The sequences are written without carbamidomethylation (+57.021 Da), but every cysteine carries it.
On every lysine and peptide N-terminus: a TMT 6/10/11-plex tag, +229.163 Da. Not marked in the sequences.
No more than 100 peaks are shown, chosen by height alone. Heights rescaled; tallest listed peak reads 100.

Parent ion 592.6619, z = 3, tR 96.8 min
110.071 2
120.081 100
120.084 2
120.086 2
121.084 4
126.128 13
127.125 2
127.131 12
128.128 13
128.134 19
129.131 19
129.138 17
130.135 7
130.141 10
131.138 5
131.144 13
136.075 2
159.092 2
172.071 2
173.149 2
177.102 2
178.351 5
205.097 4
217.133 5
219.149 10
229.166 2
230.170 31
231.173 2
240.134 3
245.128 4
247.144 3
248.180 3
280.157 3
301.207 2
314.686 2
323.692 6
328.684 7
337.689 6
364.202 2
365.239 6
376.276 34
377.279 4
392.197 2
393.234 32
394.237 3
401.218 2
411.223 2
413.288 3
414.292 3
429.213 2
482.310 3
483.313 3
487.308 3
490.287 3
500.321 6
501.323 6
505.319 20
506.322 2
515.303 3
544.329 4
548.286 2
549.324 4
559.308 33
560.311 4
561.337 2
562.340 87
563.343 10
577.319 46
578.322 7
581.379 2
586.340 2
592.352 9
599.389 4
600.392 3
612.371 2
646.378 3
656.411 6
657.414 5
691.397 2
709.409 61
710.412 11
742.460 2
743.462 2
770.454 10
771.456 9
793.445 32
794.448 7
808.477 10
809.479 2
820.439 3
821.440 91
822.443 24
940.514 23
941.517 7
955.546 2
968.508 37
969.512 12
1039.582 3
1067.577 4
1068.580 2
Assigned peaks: y1 +K (376.28) | y2 +E (505.32) | y3 +G (562.34) | y4 +F (709.41) | y5 +V (808.48) | y6 +F (955.55) | b1 +Y (393.23) | b2 +P (490.29) | b3 +S (577.32) | b5 +PF (821.44) | b6 +F (968.51) | b7 +V (1067.58) | y2-H2O (487.31) | y3-H2O (544.33) | y4-H2O (691.40) | b3-H2O (559.31) | a1 (365.24) | a3 (549.32) | a5 (793.45) | a6 (940.51) | a7 (1039.58) | int. FG-CO (177.10) | int. FG (205.10) | int. PF-CO (217.13) | int. FV-CO (219.15) | int. PF (245.13) | int. FV (247.14) | int. PFF (392.20) | int. PSPF (429.21) | Imm-F (120.08) | Imm-Y (136.08) | whole tag (230.17) | reporter (126.13) | reporter (127.13) | reporter (127.13) | reporter (128.13) | reporter (128.13) | reporter (129.13) | reporter (129.14) | reporter (130.14) | reporter (130.14) | reporter (131.14) | reporter (131.14) | Imm-F isotope (121.08) | whole tag isotope (231.17) | y1 isotope (377.28) | b1 isotope (394.24) | y2 isotope (506.32) | b3-H2O isotope (560.31) | y3 isotope (563.34) | b3 isotope (578.32) | y4 isotope (710.41) | a5 isotope (794.45) | y5 isotope (809.48) | b5 isotope (822.44) | a6 isotope (941.52) | b6 isotope (969.51) | b7 isotope (1068.58)
Leading candidate: YPSPFFVFGEK [confident, 99%]
Elemental formula: C83[13C]8H128N14[15N]2O20; Monoisotopic mass: 1774.9700 Da; Precursor mass error: -3.4 ppm; Matched intensity: 87%; Backbone bonds with an ion: 9 of 10; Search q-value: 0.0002; Stretches of unproven order: P4-F5

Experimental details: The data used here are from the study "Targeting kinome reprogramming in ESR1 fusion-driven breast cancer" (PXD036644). Organisms in this study: Homo sapiens and Mus musculus. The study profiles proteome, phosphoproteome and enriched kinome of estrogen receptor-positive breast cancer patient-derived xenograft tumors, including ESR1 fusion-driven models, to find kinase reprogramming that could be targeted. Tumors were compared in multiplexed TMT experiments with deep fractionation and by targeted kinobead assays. Experimental condition: material: patient-derived xenograft tumor; clinical group: ER-positive breast cancer; fraction: 05. Enzyme used for proteolysis: trypsin. The instrument in this experiment was LTQ Orbitrap; ions were fragmented by HCD.